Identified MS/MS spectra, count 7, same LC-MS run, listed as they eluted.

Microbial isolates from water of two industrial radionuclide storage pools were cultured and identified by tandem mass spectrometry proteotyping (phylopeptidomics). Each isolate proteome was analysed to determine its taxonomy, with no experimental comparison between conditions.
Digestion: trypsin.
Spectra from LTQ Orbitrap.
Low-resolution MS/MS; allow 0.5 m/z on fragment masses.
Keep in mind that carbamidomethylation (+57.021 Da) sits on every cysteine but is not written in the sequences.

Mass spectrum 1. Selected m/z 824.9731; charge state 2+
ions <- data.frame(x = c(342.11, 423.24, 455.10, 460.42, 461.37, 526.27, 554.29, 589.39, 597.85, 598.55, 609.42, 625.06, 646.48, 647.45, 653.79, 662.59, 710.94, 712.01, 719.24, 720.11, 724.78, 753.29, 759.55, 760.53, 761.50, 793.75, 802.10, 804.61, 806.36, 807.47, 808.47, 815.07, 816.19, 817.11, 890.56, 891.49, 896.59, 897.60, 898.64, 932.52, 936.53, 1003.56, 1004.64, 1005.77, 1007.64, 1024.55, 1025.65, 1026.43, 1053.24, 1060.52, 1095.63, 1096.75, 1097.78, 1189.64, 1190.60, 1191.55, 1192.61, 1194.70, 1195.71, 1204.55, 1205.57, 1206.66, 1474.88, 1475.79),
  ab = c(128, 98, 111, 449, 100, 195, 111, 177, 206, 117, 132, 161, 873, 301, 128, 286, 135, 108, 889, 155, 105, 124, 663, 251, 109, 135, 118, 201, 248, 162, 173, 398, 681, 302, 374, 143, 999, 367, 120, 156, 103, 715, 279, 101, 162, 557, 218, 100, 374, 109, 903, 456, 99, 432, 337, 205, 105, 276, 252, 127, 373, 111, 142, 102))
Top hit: LVLEVAQHLGESVVR (99%)
Elemental formula: C73H125N21O22
Error: +0.5 ppm
Bonds covered: 11 of 14
Protein: ATP synthase subunit beta (LEL_05987, A0A168GC89)
Stretches of unproven order: L1-V2, S12-V14
Peak assignments: 455.10 b4+, 460.42 y4+, 461.37 y4+ isotope, 526.27 a5+, 554.29 b5+, 589.39 y5+, 597.85 y11++, 646.48 y6+, 647.45 y6+ isotope, 662.59 y12++, 719.24 y13++, 759.55 y7+, 760.53 y7+ isotope, 816.19 prec-H2O++, 890.56 b8+, 891.49 b8+ isotope, 896.59 y8+, 897.60 y8+ isotope, 1003.56 b9+, 1004.64 b9+ isotope, 1007.64 y9-NH3+, 1024.55 y9+, 1025.65 y9+ isotope, 1060.52 b10+, 1095.63 y10+, 1096.75 y10+ isotope, 1189.64 b11+, 1190.60 b11+ isotope, 1194.70 y11+, 1195.71 y11+ isotope, 1474.88 b14+, 1475.79 b14+ isotope

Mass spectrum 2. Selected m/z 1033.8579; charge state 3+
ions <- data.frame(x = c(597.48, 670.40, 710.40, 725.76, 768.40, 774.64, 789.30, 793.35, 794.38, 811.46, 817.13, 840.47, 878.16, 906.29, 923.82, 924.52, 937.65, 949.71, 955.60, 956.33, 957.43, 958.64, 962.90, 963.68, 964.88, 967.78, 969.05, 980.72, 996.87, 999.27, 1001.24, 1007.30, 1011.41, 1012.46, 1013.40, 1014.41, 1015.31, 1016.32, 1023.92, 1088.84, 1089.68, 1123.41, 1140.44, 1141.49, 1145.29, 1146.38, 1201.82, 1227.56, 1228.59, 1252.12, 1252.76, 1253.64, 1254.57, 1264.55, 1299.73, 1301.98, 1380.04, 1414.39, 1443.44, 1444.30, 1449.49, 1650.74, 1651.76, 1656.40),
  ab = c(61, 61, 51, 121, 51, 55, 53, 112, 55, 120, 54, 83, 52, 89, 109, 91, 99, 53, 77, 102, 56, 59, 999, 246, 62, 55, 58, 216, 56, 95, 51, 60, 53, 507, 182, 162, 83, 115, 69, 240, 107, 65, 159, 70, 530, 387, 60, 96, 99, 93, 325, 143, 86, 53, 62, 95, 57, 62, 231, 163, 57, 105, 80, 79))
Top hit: TLPDAVTIIDPKEEQPVLQPM[Oxidation]SQDYGAK (90%)
Elemental formula: C136H219N33O47S
Error: +1.2 ppm
Bonds covered: 12 of 27
Protein: 40S ribosomal protein S3 (LEL_05957, A0A168GBG6)
Stretches of unproven order: T1-L2, P3-A5, T7-I8, D10-K12, P16-V17, P20-M21, S22-K28
Peak assignments: 597.48 b6+, 670.40 a7+, 768.40 y7+, 789.30 y14++, 793.35 b8-H2O+, 794.38 b8-H2O+ isotope, 811.46 b8+, 817.13 b15-H2O++, 923.82 b17++, 924.52 b9+, 962.90 y26+++, 980.72 b18++, 1012.46 y9+, 1013.40 y9+ isotope, 1088.84 y19++, 1123.41 y10-NH3+, 1140.44 y10+, 1141.49 y10+ isotope, 1145.29 y20++, 1252.12 y22++, 1264.55 b12+, 1301.98 y23++, 1443.44 y26++, 1650.74 b15+, 1651.76 b15+ isotope

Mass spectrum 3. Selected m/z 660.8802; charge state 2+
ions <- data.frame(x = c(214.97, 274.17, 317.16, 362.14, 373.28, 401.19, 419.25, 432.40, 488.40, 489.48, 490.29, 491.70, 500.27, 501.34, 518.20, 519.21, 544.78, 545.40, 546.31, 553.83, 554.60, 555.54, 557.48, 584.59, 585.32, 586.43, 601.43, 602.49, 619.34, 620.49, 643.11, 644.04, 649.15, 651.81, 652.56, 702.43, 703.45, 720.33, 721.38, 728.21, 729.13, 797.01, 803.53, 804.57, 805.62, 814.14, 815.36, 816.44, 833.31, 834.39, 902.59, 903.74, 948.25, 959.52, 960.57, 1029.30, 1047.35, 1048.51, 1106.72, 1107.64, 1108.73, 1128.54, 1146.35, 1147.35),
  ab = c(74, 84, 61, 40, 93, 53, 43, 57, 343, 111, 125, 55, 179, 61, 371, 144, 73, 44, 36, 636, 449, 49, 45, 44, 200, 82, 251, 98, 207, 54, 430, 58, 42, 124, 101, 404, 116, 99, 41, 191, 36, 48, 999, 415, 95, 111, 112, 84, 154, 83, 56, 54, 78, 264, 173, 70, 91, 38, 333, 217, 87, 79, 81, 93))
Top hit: TLFGVTTLDVVR (99%)
Elemental formula: C60H101N15O18
Error: +0.7 ppm
Bonds covered: 9 of 11
Protein: Malate dehydrogenase (LEL_02659, A0A168IEQ7)
Stretches of unproven order: T1-L2, V11-R12
Peak assignments: 214.97 b2+, 274.17 y2+, 362.14 b3+, 373.28 y3+, 401.19 b4-H2O+, 419.25 b4+, 488.40 y4+, 489.48 y4+ isotope, 490.29 a5+, 500.27 b5-H2O+, 501.34 b5-H2O+ isotope, 518.20 b5+, 519.21 b5+ isotope, 553.83 y10++, 601.43 y5+, 602.49 y5+ isotope, 619.34 b6+, 620.49 b6+ isotope, 651.81 prec-H2O++, 702.43 y6+, 703.45 y6+ isotope, 720.33 b7+, 721.38 b7+ isotope, 803.53 y7+, 804.57 y7+ isotope, 815.36 b8-H2O+, 833.31 b8+, 834.39 b8+ isotope, 902.59 y8+, 959.52 y9+, 960.57 y9+ isotope, 1047.35 b10+, 1048.51 b10+ isotope, 1106.72 y10+, 1107.64 y10+ isotope, 1128.54 b11-H2O+

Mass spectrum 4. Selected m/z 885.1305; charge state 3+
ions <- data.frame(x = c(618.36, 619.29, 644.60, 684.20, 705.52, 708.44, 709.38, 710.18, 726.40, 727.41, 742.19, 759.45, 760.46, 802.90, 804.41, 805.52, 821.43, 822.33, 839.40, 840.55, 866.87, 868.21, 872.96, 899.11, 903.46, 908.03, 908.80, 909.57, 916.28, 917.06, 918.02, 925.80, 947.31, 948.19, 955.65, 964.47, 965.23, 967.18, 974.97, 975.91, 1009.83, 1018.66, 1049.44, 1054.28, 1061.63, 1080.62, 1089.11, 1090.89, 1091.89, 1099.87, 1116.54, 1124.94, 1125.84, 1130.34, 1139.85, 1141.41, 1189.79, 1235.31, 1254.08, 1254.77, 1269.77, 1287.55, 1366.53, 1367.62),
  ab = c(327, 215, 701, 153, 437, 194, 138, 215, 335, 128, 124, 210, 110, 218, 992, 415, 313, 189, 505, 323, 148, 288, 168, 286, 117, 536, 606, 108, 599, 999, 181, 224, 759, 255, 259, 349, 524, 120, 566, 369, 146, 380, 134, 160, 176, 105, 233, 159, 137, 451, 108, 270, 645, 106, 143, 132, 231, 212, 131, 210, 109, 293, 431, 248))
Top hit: AALTVGNVLPLGEMPEGTVVSNVEEK (90%)
Elemental formula: C115H193N29O40S
Error: +0.6 ppm
Bonds covered: 13 of 25
Protein: 60S ribosomal protein L2 (LEL_08169, A0A162KGI3)
Stretches of unproven order: A1-V5, G6-V8, P10-L11, G12-E13, P15-E16, G17-T18, N22-E24
Peak assignments: 618.36 y5+ or b13++, 644.60 y12++, 684.20 b14++, 705.52 y6+, 708.44 b8-H2O+, 710.18 y13++, 726.40 b8+, 727.41 b8+ isotope, 802.90 y15++, 804.41 y7+, 805.52 y7+ isotope, 821.43 b9-H2O+, 822.33 b9-H2O+ isotope, 839.40 b9+, 840.55 b9+ isotope, 903.46 y8+, 908.03 y17++, 925.80 b19++, 964.47 y18++, 974.97 b20++, 1018.66 b21++, 1049.44 b11+, 1061.63 y10+, 1099.87 y21++, 1189.79 b24++, 1254.08 b25++, 1287.55 y12+, 1366.53 b14+, 1367.62 b14+ isotope

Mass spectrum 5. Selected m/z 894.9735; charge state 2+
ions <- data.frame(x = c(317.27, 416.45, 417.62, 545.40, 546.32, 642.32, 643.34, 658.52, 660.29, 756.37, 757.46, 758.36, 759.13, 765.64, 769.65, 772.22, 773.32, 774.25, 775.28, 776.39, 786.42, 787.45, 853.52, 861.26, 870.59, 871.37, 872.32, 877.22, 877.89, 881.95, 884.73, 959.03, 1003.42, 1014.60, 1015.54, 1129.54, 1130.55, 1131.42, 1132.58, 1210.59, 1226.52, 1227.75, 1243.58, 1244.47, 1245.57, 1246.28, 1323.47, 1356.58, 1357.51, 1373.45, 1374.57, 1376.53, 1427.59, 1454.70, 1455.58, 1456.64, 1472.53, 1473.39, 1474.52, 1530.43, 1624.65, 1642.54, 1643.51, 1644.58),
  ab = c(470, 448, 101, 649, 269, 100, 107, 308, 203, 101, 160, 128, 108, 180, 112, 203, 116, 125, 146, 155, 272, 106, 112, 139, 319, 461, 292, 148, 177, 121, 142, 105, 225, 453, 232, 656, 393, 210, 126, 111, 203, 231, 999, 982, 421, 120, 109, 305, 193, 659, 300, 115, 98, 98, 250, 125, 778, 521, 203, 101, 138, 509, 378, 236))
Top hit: VFDALNDIDQLEVGIK (99%)
Elemental formula: C80H129N19O27
Error: +1.1 ppm
Bonds covered: 11 of 15
Protein: Pyruvate carboxylase (LEL_05014, A0A168HSH6)
Stretches of unproven order: V1-D3, I8-D9, G14-I15
Peak assignments: 317.27 y3+, 416.45 y4+, 417.62 y4+ isotope, 545.40 y5+, 642.32 b6-H2O+, 643.34 b6-NH3+, 658.52 y6+, 660.29 b6+, 757.46 b7-H2O+, 775.28 b7+, 786.42 y7+, 787.45 y7+ isotope, 871.37 b8-NH3+, 872.32 b8-NH3+ isotope, 1003.42 b9+, 1014.60 y9+, 1015.54 y9+ isotope, 1129.54 y10+, 1130.55 y10+ isotope, 1226.52 b11-H2O+ or y11-NH3+, 1243.58 y11+, 1356.58 y12+, 1357.51 y12+ isotope, 1373.45 b12+, 1374.57 b12+ isotope, 1427.59 y13+, 1454.70 b13-H2O+, 1455.58 b13-NH3+, 1456.64 b13-NH3+ isotope, 1472.53 b13+, 1473.39 b13+ isotope, 1624.65 b15-H2O+, 1642.54 b15+, 1643.51 b15+ isotope

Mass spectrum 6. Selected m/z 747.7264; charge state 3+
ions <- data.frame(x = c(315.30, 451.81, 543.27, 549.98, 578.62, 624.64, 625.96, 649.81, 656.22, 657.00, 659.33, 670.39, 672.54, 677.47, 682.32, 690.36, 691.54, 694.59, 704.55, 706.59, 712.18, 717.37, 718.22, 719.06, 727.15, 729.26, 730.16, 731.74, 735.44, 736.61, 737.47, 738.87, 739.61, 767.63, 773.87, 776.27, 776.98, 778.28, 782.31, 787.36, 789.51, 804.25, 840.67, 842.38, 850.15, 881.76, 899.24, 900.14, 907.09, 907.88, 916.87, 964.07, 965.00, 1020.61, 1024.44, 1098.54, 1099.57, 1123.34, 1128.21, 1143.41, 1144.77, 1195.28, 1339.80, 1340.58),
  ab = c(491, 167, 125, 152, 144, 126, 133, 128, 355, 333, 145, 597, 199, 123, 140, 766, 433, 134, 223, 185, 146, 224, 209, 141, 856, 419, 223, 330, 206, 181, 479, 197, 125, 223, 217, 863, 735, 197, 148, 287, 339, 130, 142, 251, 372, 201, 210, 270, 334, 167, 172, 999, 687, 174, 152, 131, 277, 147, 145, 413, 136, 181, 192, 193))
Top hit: EAGAETVQIDEPVLVFDLPAK (90%)
Elemental formula: C101H161N23O34
Error: -0.1 ppm
Bonds covered: 7 of 20
Protein: 5-methyltetrahydropteroyltriglutamate--homocysteine S-methyltransferase (LEL_09810, A0A162LFQ0)
Stretches of unproven order: E1-T6, V7-E11, P12-V13, D17-L18, P19-K21
Peak assignments: 315.30 y3+, 451.81 y8++, 543.27 y5+, 549.98 y10++, 670.39 b13++, 690.36 y6+, 691.54 y6+ isotope, 727.15 b14++, 767.63 b15-H2O++, 776.27 b15++, 789.51 y7+, 842.38 y15++, 850.15 b16++, 964.07 b18++, 1098.54 y10+, 1143.41 b11+, 1339.80 b13+

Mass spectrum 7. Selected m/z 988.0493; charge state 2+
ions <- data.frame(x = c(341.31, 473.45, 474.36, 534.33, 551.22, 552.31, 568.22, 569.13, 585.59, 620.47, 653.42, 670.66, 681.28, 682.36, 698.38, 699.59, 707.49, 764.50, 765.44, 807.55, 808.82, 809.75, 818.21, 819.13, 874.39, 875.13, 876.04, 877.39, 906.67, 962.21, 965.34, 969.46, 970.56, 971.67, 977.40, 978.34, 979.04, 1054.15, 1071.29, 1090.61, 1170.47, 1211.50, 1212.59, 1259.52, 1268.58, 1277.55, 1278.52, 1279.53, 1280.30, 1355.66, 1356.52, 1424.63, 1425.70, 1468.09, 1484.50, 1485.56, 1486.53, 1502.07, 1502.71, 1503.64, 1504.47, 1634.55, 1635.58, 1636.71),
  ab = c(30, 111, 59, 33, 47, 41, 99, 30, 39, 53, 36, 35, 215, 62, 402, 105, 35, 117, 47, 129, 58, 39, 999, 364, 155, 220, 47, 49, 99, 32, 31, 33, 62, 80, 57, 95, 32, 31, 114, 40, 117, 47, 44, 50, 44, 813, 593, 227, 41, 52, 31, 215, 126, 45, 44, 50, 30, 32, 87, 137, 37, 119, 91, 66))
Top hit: LNLPLFPTTTIGSFPQTK (99%)
Elemental formula: C93H147N21O26
Error: +0.7 ppm
Bonds covered: 10 of 17
Protein: 5-methyltetrahydropteroyltriglutamate--homocysteine S-methyltransferase (LEL_09810, A0A162LFQ0)
Stretches of unproven order: L1-N2, P4-L5, P7-T9, P15-K18
Peak assignments: 341.31 b3+, 473.45 y4+, 534.33 b5-NH3+, 551.22 b5+, 620.47 y5+, 681.28 b6-NH3+, 682.36 b6-NH3+ isotope, 698.38 b6+, 707.49 y6+, 764.50 y7+, 765.44 y7+ isotope, 818.21 y15++, 874.39 y16++, 877.39 y8+, 969.46 a9+, 978.34 y9+, 979.04 prec-H2O++, 1211.50 b11+, 1212.59 b11+ isotope, 1259.52 y12-H2O+, 1268.58 b12+, 1277.55 y12+, 1278.52 y12+ isotope, 1355.66 b13+, 1356.52 b13+ isotope, 1424.63 y13+, 1425.70 y13+ isotope, 1485.56 b14-NH3+, 1486.53 b14-NH3+ isotope, 1502.71 b14+, 1634.55 y15+, 1635.58 y15+ isotope